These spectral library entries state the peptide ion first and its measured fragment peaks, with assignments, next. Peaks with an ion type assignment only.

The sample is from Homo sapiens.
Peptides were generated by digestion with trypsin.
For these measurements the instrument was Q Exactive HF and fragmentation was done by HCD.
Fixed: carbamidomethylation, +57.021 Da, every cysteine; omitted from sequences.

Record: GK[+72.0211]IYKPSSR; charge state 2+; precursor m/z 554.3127
[258.1451, 100] [b2] / [737.3952, 73] [y6] / [446.2365, 71] [y4] / [850.4792, 47] [y7] / [574.3321, 34] [y5] / [371.2303, 29] [b3]
[241.1186, 18] [b2-NH3] / [425.7446, 12] [y7++] / [429.2104, 11] [y4-NH3] / [292.1669, 11] [int. YK] / [525.8055, 8] [y8++] / [240.1339, 5] [b2-H2O]
[369.2036, 4] [y6++] / [349.1847, 3] [y3]
Confidence: good, 90%